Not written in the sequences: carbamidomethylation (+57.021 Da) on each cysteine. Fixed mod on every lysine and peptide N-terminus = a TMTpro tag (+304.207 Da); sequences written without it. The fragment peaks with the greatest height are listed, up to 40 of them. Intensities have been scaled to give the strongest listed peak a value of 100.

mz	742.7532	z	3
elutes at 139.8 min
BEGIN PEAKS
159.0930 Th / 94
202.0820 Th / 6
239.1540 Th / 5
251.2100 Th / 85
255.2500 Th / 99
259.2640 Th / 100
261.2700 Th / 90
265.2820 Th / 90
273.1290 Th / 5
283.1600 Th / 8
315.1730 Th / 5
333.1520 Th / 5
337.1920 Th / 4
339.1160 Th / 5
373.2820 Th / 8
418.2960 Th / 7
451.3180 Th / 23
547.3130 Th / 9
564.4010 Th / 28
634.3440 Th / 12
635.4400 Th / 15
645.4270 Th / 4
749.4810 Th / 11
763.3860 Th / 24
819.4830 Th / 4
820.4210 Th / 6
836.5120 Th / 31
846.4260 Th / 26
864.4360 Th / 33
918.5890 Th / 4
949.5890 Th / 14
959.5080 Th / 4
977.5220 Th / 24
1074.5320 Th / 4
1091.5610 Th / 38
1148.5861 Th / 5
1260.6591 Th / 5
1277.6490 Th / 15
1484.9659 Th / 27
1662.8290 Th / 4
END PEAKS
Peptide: NQSETLNWLSNAIK (confident)
Modifications: only the fixed ones; Molecular formula: C86[13C]14H162N22[15N]4O30; Theoretical neutral mass: 2225.2301 Da; Error: +3.4 ppm; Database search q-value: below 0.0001; From protein: Cytoskeleton-associated protein 5 (Ckap5, A0A8C2M2M6); Location: 731-744; Species: Cricetulus griseus; Precursor neutral mass: 2225.238 Da
Annotated peaks: 159.0930 immonium W; 202.0820 int. SN; 451.3180 y1; 547.3130 b2; 564.4010 y2; 634.3440 b3; 635.4400 y3; 749.4810 y4; 763.3860 b4; 819.4830 y5-NH3; 836.5120 y5; 846.4260 b5-H2O; 864.4360 b5; 949.5890 y6; 959.5080 b6-H2O; 977.5220 b6; 1074.5320 b7-NH3; 1091.5610 b7; 1277.6490 b8; 1662.8290 b12

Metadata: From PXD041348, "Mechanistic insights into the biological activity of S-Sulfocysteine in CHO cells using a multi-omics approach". Sample origin: Cricetulus griseus. Sample conditions: run type: fraction series; strain: CHO-K1 GS; material: cells; extract: tryptic peptides, high pH reversed-phase fraction; fraction: fraction 4. Digestion enzyme: trypsin. Instrument for these spectra: timsTOF Pro.